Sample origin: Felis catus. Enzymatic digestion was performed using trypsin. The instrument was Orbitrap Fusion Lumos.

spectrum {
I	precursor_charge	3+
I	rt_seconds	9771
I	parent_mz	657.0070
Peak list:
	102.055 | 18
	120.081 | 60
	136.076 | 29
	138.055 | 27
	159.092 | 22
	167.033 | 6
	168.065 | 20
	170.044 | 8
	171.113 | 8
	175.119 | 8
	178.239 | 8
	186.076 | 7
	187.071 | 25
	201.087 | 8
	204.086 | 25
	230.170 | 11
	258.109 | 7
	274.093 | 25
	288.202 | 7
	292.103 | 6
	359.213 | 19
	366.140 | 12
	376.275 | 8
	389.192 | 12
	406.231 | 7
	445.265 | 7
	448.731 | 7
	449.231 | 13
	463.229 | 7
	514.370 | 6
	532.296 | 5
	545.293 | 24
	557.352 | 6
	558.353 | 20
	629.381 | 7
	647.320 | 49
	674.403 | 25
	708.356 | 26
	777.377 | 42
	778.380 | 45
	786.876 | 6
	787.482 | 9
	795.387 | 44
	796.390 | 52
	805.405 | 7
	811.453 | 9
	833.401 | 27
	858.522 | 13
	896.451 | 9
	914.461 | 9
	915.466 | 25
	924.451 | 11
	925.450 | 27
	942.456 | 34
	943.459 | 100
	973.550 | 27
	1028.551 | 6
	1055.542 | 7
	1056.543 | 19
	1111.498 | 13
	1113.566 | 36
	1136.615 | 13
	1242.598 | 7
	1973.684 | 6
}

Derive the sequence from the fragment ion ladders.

The neutral mass calculated from the precursor m/z 657.0070 and charge 3+ is 1967.999 Da.

y ions read from the C-terminal end; the starting point is water plus a proton (19.018):
y1 175.119: +156.101 = R
y2 288.202: +113.083 = L/I
y4 514.370: +226.168 = tentatively L/I + L/I
y5 674.403: +160.033 = C(+57.02)
y6 787.482: +113.079 = L/I
y7 858.522: +71.040 = A
y8 973.550: +115.028 = D
y9 1136.615: +163.065 = Y
Step from the final y ion to the whole peptide (MH+): 832.39 = unidentified residues

b fragments, read from the N-terminus, starting with one proton (1.007):
b? 445.265: +444.258 = a mass that would fit N + T, or Q + S, after taking off the terminal +229.16
b? 532.296: +87.031 = S
b? 647.320: +115.024 = D
b? 833.401: +186.081 = W
b? 1111.498: +278.097 = a mass that would fit D + Y, or F + M

The steps fix [444.258]SDWYDALC[Carbamidomethyl][226.168]LR, where a mass stands for residues that they leave open. Any L could be I.

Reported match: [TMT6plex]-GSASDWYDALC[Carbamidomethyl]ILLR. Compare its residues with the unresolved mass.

- [TMT6plex]-GSA: calculated 444.254, observed 444.258
- IL: calculated 226.168, observed 226.168
The whole peptide comes to 1967.998 Da, against 1967.999 measured.

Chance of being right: 99%
Ion assignments:
175.119 y1
288.202 y2
514.370 y4
674.403 y5
787.482 y6
858.522 y7
973.550 y8
1136.615 y9
445.265 b3
532.296 b4
647.320 b5
833.401 b6
1111.498 b8
805.405 a6
136.076 imm Y
159.092 imm W
230.170 whole tag